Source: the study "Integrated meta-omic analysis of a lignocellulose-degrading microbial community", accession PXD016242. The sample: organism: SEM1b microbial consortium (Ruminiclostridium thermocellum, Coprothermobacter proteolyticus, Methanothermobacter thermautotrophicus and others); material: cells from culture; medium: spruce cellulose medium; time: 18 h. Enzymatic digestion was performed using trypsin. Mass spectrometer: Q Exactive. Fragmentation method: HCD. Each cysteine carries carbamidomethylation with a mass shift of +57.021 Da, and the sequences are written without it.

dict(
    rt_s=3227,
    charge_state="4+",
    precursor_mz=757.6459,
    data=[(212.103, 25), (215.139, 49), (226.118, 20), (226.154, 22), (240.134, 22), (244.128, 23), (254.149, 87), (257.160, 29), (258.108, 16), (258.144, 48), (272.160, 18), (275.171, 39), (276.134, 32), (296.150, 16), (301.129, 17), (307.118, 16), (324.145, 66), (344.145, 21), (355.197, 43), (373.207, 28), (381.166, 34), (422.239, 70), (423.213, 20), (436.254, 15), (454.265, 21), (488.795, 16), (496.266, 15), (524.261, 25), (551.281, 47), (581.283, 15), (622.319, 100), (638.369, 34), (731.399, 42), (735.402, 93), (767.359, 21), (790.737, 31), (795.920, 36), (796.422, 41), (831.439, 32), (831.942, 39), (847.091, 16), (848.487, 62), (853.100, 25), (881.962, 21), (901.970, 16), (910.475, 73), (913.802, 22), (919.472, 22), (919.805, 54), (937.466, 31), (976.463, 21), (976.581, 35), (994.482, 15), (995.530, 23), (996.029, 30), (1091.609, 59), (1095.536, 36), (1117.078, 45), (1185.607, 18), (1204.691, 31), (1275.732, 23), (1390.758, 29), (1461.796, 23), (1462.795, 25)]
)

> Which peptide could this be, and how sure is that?
GTITVWHGWGLGTAEADALDKIIAEFQK (high)

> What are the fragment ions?
622.319 (y5), 735.402 (y6), 254.149 (b3-H2O), 910.475 (y17^2), 422.239 (y3), 324.145 (int WH), 848.487 (y7), 1091.609 (y9), 919.805 (y25^3 M+1), 215.139 (int TI), 258.144 (y2-NH3), 551.281 (y4), 1117.078 (y21^2), 355.197 (b4-H2O), 731.399 (y13^2), 796.422 (y14^2 M+1), 831.942 (y15^2 M+1), 275.171 (y2), 1095.536 (b10), 795.920 (y14^2), 976.581 (y8), 638.369 (y11^2), 381.166 (int WHG), 831.439 (y15^2), 276.134 (int FQ), 1204.691 (y10), 790.737 (y22^3), 996.029 (y19^2 M+1), 257.160 (y2-H2O), 1390.758 (y12), 373.207 (b4), 524.261 (int TVWH), 1462.795 (y13 M+1), 244.128 (int DK), 1275.732 (y11), 1461.796 (y13), 995.530 (y19^2), 919.472 (y25^3), 881.962 (y16^2), 454.265 (b5-H2O), 423.213 (int VWH), 1185.607 (y22^2), 272.160 (b3), 301.129 (int GWG), 258.108 (int ADA), 488.795 (y8^2), 296.150 (int WH-CO)

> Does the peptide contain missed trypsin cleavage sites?
1 found, after K21.

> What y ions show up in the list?
y2, y3, y4, y5, y6, y7, y8, y9, y10, y11, y12, y13, y14, y15, y16, y17, y19, y21, y22 and y25.